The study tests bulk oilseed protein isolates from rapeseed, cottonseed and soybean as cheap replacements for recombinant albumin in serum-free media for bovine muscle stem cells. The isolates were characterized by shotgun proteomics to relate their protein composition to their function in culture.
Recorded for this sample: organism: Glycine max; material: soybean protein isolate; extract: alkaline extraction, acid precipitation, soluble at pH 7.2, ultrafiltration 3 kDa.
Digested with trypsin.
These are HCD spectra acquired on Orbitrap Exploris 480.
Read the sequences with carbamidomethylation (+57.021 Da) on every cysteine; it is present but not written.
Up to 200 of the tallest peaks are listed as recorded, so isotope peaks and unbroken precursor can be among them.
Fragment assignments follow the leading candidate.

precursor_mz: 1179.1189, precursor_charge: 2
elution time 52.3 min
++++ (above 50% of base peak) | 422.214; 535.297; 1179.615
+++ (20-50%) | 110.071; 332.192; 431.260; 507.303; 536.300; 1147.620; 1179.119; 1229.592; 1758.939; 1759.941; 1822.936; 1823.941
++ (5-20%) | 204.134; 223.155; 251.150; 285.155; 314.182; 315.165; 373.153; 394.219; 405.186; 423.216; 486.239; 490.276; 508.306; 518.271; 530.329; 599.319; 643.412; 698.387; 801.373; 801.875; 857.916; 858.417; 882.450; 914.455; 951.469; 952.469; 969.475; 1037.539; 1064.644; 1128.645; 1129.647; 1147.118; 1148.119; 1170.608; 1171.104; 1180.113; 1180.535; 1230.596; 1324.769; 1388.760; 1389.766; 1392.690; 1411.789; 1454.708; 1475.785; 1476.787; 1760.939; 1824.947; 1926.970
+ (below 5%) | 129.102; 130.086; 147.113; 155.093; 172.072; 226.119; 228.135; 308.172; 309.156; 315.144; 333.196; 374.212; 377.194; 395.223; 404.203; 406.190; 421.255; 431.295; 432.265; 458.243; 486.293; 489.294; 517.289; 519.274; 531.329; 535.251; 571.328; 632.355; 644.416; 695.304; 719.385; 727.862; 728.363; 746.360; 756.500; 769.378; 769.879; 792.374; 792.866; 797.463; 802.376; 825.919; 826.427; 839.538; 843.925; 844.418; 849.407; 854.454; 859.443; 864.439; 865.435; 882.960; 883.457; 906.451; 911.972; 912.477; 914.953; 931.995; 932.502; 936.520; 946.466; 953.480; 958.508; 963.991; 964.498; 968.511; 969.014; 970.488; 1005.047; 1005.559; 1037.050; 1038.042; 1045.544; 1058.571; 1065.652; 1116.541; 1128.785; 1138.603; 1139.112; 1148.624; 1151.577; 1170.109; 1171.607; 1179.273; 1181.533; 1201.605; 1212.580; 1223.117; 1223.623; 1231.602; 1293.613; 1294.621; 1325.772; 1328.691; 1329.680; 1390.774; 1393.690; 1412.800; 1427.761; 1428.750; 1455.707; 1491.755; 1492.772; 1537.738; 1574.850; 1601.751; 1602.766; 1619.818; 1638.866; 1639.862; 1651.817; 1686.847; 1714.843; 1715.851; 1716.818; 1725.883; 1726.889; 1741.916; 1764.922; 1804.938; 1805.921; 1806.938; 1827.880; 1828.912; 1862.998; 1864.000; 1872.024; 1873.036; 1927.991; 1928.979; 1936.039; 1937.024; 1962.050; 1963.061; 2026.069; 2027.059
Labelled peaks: 147.113 [y1 +K], 204.134 [y2 +G], 332.192 [y3 +Q], 431.260 [y4 +V], 530.329 [y5 +V], 643.412 [y6 +I], 756.500 [y7 +I], 1128.645 [y10 +PQM(+15.99)], 1388.760 [y12 +PY], 1475.785 [y13 +S], 1638.866 [y14 +Y], 1725.883 [y15 +S], 1822.936 [y16 +P], 911.972 [y16^2+], 1936.039 [y17 +L], 968.511 [y17^2+], 1037.050 [y18^2+ +H], 172.072 [b2 +NG], 285.155 [b3 +L], 422.214 [b4 +H], 535.297 [b5 +L], 632.355 [b6 +P], 719.385 [b7 +S], 882.450 [b8 +Y], 969.475 [b9 +S], 1229.592 [b11 +PY], 1454.708 [b13 +PQ], 727.862 [b13^2+], 1601.751 [b14 +M(+15.99)], 801.373 [b14^2+], 1714.843 [b15 +I], 857.916 [b15^2+], 914.455 [b16^2+ +I], 1926.970 [b17 +V], 963.991 [b17^2+], 2026.069 [b18 +V], 129.102 [y1-18], 130.086 [y1-17], 314.182 [y3-18], 315.165 [y3-17], 839.538 [y8-64], 1064.644 [y10-64], 1324.769 [y12-64], 1411.789 [y13-64], 1574.850 [y14-64], 1758.939 [y16-64], 1804.938 [y16-18], 1805.921 [y16-17], 1872.024 [y17-64], 936.520 [y17-64^2+], 1005.047 [y18-64^2+], 404.203 [b4-18], 405.186 [b4-17], 517.289 [b5-18], 518.271 [b5-17], 864.439 [b8-18], 951.469 [b9-18], 1212.580 [b11-17], 1537.738 [b14-64], 792.374 [b14-18^2+], 792.866 [b14-17^2+], 849.407 [b15-17^2+], 1962.050 [b18-64], 394.219 [a4], 507.303 [a5], 854.454 [a8], 1201.605 [a11], 1147.118 [precursor-64^2+], 1170.109 [precursor-18^2+], 1170.608 [precursor-17^2+], 1179.119 [precursor^2+], 223.155 [int LH-28], 226.119 [int PQ], 228.135 [int VQ], 251.150 [int LH], 308.172 [int GLH], 373.153 [int PQM(+15.99)], 374.212 [int M(+15.99)II], 421.255 [int GLHL], 486.239 [int PQM(+15.99)I], 599.319 [int PQM(+15.99)II], 695.304 [int PSYSPY], 698.387 [int PQM(+15.99)IIV], 110.071 [H immonium], 333.196 [y3 13C], 395.223 [a4 13C], 406.190 [b4-17 13C], 423.216 [b4 13C], 432.265 [y4 13C], 508.306 [a5 13C], 519.274 [b5-17 13C], 531.329 [y5 13C], 536.300 [b5 13C], 644.416 [y6 13C], 728.363 [b13^2+ 13C], 801.875 [b14^2+ 13C], 802.376 [b14^2+ 13C2], 858.417 [b15^2+ 13C], 865.435 [b8-18 13C], 883.457 [b8 13C], 912.477 [y16^2+ 13C], 914.953 [b16^2+ 13C], 952.469 [b9-18 13C], 953.480 [b9-18 13C2], 964.498 [b17^2+ 13C], 969.014 [y17^2+ 13C], 1065.652 [y10-64 13C], 1129.647 [y10 13C], 1147.620 [precursor-64^2+ 13C], 1148.119 [precursor-64^2+ 13C2], 1148.624 [precursor-64^2+ 13C3], 1171.104 [precursor-17^2+ 13C], 1171.607 [precursor-17^2+ 13C2], 1179.615 [precursor^2+ 13C], 1180.113 [precursor^2+ 13C2], 1230.596 [b11 13C], 1231.602 [b11 13C2], 1325.772 [y12-64 13C], 1389.766 [y12 13C], 1390.774 [y12 13C2], 1412.800 [y13-64 13C], 1455.707 [b13 13C], 1476.787 [y13 13C], 1602.766 [b14 13C], 1639.862 [y14 13C], 1715.851 [b15 13C], 1726.889 [y15 13C], 1759.941 [y16-64 13C], 1760.939 [y16-64 13C2], 1806.938 [y16-17 13C], 1823.941 [y16 13C], 1824.947 [y16 13C2], 1873.036 [y17-64 13C], 1963.061 [b18-64 13C], 2027.059 [b18 13C]
Top candidate: NGLHLPSYSPYPQM(+15.99)IIVVQGK - 99%
Modifications: oxidation on M14 | Calculated monoisotopic mass: 2356.2249 Da | Precursor error: -0.7 ppm | Cleavages seen: 17 of 20 | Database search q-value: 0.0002 | Protein match: Cupin type-1 domain-containing protein (GLYMA_13G123500, A0A0R0GMV1) | Position in protein: 79-99 | Order not fixed by the main ion series: N1-G2, P10-Y11, P12-Q13